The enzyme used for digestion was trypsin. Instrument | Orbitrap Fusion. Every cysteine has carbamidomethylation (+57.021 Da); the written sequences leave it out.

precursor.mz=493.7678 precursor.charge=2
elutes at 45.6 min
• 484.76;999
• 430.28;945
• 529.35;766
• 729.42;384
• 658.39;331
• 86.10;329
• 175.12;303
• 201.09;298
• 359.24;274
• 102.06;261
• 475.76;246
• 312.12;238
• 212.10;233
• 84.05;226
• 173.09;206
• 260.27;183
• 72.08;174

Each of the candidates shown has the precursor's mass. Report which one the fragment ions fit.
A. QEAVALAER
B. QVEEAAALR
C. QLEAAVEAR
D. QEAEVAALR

Best fit: D
Match counts for b and y ions: 3 for A, 3 for B, 1 for C and 6 for D.

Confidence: 0.99
Assigned peaks: 484.76 (parent-H2O 2+), 430.28 (y4), 529.35 (y5), 729.42 (y7), 658.39 (y6), 86.10 (Imm-L/I), 175.12 (y1), 201.09 (int EA), 359.24 (y3), 102.06 (Imm-E), 312.12 (b3-NH3), 84.05 (Imm-E-H2O), 173.09 (int EA-CO), 72.08 (Imm-V)